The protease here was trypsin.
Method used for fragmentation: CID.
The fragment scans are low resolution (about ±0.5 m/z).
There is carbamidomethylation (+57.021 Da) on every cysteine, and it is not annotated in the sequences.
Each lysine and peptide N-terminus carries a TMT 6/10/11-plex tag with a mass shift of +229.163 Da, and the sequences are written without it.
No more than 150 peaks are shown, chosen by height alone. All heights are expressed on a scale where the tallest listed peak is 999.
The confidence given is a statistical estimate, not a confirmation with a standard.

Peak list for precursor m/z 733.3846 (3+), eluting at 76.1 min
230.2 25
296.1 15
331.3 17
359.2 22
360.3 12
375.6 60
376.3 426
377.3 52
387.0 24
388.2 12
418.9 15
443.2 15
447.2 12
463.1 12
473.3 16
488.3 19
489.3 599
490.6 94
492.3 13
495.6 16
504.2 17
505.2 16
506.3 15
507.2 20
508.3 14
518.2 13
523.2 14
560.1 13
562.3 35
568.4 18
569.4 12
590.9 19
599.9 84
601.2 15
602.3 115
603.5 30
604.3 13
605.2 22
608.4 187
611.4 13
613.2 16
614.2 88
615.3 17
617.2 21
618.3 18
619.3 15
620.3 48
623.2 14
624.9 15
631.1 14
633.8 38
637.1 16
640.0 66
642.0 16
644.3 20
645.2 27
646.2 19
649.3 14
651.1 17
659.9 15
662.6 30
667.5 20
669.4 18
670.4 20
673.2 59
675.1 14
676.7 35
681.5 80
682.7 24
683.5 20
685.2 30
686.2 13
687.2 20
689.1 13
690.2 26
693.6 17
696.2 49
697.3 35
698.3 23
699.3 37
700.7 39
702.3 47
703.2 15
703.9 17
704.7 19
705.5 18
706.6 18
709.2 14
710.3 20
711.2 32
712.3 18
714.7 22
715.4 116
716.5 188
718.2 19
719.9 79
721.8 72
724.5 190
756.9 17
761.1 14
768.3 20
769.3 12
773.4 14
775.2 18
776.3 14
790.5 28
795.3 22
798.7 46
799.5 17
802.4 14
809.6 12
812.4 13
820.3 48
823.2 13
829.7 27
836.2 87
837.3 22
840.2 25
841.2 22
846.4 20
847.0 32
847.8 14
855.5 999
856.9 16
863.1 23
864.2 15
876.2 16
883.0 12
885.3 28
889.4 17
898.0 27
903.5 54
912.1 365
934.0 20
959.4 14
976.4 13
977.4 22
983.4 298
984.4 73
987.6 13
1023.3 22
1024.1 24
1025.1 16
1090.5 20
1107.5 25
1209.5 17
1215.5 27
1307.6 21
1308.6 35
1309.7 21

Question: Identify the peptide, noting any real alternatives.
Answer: CGPEYFPECLNLIK - 99%

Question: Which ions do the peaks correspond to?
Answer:
376.3 y1
489.3 y2
602.3 y3
716.5 y4
829.7 y5
1215.5 y8
608.4 y8^2
681.5 y9^2
673.2 b4
836.2 b5
983.4 b6
605.2 b8^2
685.2 b9^2
855.5 b12^2
912.1 b13^2
377.3 y1 M+1
603.5 y3 M+1
837.3 b5 M+1
984.4 b6 M+1

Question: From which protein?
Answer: Elongator complex protein 1 (ELP1, O95163), residues 953 to 966.

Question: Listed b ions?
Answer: b4, b5, b6, b8, b9, b12 and b13.

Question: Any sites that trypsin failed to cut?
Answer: There are none.